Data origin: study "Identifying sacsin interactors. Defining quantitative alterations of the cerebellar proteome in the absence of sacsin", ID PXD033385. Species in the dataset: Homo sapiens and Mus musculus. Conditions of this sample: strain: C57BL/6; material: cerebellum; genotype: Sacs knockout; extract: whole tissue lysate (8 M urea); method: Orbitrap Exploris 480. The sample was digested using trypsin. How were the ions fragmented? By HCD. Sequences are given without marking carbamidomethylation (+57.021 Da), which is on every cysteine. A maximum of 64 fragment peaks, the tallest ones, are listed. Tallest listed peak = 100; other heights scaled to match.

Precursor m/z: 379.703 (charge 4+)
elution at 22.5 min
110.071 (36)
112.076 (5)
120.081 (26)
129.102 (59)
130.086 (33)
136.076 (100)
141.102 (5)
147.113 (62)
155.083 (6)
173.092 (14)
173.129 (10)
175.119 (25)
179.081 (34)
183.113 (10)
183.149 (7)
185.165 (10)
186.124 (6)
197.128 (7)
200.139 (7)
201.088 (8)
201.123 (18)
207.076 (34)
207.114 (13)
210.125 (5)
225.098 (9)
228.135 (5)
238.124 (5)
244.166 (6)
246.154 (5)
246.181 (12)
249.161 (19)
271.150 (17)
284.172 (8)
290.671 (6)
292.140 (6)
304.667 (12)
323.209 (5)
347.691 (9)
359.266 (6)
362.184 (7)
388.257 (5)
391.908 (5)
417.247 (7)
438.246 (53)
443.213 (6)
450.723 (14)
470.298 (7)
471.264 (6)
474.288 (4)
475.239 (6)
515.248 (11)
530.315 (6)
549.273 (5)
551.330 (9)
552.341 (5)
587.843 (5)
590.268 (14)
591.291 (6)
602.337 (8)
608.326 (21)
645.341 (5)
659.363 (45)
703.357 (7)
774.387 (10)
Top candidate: RNISHYEEQLVK
Conf.: 99%
Modified residues: none
Monoisotopic mass: 1514.7841 Da
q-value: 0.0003
Observed mass: 1514.783 Da
Order not shown by the fragments: R1-N2, I3-S4, Y6-E7
Identified fragments:
- 110.071: imm. H
- 129.102: y1-H2O+
- 130.086: y1-NH3+
- 136.076: imm. Y
- 147.113: y1+
- 244.166: y4++
- 246.181: y2+
- 271.150: b2+
- 304.667: b5++
- 359.266: y3+
- 450.723: b7++
- 470.298: y4-NH3+
- 471.264: b4+
- 608.326: b5+